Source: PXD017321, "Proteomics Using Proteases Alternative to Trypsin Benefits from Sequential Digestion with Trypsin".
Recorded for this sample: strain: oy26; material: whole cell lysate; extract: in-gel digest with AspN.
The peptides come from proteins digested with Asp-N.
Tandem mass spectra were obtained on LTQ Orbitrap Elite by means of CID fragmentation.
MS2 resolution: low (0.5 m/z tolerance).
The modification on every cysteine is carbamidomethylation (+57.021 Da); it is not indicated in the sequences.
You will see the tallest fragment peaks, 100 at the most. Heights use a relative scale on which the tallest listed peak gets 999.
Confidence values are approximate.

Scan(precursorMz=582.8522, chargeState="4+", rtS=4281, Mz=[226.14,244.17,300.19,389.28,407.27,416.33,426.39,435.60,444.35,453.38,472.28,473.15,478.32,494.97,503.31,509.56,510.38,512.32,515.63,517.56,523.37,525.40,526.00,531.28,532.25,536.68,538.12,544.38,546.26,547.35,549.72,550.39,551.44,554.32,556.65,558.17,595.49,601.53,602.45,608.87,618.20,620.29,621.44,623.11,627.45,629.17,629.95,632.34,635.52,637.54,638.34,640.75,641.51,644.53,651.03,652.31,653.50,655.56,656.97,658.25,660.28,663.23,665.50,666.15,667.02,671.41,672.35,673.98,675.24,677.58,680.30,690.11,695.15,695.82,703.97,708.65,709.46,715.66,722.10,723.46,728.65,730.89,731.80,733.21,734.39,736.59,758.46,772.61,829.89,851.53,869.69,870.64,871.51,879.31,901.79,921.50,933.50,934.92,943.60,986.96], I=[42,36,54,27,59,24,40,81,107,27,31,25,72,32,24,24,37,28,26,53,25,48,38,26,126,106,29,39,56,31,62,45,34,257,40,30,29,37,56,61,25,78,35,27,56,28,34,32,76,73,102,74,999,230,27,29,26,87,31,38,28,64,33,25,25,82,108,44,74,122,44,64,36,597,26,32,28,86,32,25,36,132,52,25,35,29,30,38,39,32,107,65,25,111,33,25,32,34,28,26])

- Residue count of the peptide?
  The peptide is 20 residues long.

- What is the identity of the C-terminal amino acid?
  Lysine, i.e. K.

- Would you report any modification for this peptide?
  Modifications to report: none.

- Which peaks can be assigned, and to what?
  554.32 [y5-18], 730.89 [b12(2+)], 879.31 [b15(2+)], 672.35 [b6-18], 869.69 [y8], 444.35 [y4], 671.41 [y6], 435.60 [y8(2+)], 870.64 [y8 isotope], 300.19 [b3]

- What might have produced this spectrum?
  #1 DALVKYMRKQLLPTVKPISK [99%]